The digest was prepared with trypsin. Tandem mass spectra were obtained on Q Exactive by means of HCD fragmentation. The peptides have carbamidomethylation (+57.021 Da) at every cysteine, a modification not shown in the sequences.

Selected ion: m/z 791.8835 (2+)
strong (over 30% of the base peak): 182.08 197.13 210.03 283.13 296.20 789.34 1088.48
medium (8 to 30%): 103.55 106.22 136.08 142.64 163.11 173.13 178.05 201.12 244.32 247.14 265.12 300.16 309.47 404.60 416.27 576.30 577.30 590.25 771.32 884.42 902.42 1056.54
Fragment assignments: 182.08 y1; 283.13 y2; 590.25 b7; 789.34 b9; 902.42 b10; 1088.48 b12; 265.12 y2-H2O; 771.32 b9-H2O; 884.42 b10-H2O; 173.13 internal VT-CO; 201.12 internal VT; 300.16 internal IAD; 136.08 Y immonium
Peptide: SGSAADTQAIADIVTY 90%
Modifications: none | Chemical formula: C67H107N17O27 | Theoretical neutral mass: 1581.7522 Da | Mass error: +0.1 ppm | Explained intensity: 54% | Backbone bonds with an ion: 6 of 15 | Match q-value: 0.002 | Neutral mass: 1581.752 Da | Peptide ends: one end was not made by the enzyme